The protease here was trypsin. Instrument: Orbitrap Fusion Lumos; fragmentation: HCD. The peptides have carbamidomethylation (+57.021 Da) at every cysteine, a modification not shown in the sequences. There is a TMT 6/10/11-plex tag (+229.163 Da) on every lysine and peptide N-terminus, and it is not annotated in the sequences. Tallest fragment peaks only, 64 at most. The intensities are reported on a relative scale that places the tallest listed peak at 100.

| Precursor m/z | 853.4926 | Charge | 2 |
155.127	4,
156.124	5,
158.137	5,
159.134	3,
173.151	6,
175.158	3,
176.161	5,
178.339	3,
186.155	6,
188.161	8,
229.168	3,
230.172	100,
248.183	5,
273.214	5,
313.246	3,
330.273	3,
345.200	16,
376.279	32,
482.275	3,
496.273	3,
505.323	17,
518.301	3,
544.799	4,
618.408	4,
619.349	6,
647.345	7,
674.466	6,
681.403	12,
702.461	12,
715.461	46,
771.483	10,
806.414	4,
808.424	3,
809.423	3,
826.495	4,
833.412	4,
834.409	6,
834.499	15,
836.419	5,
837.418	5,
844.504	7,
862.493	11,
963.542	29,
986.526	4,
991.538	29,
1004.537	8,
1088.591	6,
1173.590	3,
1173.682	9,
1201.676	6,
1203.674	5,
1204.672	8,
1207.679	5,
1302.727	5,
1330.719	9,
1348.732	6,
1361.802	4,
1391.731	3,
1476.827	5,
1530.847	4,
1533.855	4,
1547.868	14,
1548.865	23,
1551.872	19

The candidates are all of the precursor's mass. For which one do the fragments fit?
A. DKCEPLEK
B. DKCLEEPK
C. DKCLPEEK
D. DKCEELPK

The answer is A. For the b and y ions, the match counts are 17 for A, 9 for B, 11 for C and 12 for D.

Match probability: 99%
Fragment annotation: 230.172: whole tag; 715.461: y4; 376.279: y1; 963.542: a4; 991.538: b4; 505.323: y2; 345.200: b1; 834.499: a3; 681.403: y7(2+); 702.461: b2; 862.493: b3; 1173.682: a6; 1330.719: b7; 1004.537: y6; 647.345: int. KCE; 844.504: y5; 1201.676: b6; 1088.591: b5; 674.466: a2; 1302.727: a7; 544.799: b5(2+); 1361.802: y7; 986.526: y6-H2O; 826.495: y5-H2O; 618.408: y3; 518.301: int. KC; 496.273: b4(2+)